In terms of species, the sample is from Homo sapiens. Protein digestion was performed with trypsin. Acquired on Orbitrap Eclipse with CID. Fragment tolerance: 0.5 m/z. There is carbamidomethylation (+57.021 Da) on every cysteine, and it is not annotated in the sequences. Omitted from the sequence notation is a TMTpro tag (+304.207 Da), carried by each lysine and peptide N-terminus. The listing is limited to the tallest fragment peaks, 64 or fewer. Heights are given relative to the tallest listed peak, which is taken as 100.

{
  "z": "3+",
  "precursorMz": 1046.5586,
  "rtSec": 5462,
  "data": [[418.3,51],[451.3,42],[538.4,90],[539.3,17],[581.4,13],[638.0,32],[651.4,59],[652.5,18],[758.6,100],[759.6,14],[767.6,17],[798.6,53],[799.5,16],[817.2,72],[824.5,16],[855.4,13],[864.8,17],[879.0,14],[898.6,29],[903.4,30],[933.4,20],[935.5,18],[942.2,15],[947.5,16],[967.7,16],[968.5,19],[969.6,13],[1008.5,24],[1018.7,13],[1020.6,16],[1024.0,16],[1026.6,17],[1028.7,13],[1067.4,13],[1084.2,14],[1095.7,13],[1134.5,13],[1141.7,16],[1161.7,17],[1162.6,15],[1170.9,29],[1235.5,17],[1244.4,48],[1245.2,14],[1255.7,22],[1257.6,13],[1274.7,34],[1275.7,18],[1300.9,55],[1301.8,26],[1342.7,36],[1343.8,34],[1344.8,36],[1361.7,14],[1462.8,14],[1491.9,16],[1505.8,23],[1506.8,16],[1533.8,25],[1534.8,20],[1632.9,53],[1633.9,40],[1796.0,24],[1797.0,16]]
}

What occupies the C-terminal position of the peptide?
Lysine, symbol K.

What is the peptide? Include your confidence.
IPLQM(ox)EELSTAVYSNDDLFISK (confidence 0.99)

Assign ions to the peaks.
418.3 b(1), 451.3 y(1), 538.4 y(2), 539.3 y(2) M+1, 581.4 b(7)²⁺, 638.0 b(8)²⁺, 651.4 y(3), 652.5 y(3) M+1, 758.6 b(11)-H2O²⁺, 767.6 b(11)²⁺, 798.6 y(4), 799.5 y(4) M+1, 817.2 b(12)²⁺, 898.6 b(13)²⁺, 942.2 b(14)²⁺, 1026.6 y(6), 1141.7 y(7), 1161.7 b(7) or b(18)-H2O²⁺, 1170.9 b(18)²⁺, 1244.4 b(19)²⁺, 1255.7 y(8), 1257.6 b(8)-NH3, 1274.7 b(8), 1275.7 b(8) M+1, 1300.9 b(20)²⁺, 1342.7 y(9), 1343.8 y(9) M+1, 1361.7 b(9), 1462.8 b(10), 1505.8 y(10), 1506.8 y(10) M+1, 1533.8 b(11), 1534.8 b(11) M+1, 1632.9 b(12), 1633.9 b(12) M+1, 1796.0 b(13), 1797.0 b(13) M+1

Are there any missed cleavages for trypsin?
No missed cleavages.

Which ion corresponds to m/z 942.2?
m/z 942.2 represents b(14)²⁺, namely the first 14 residues (IPLQMEELSTAVYS), charge 2+.

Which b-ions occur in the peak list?
b1, b7, b8, b9, b10, b11, b12, b13, b14, b18, b19 and b20.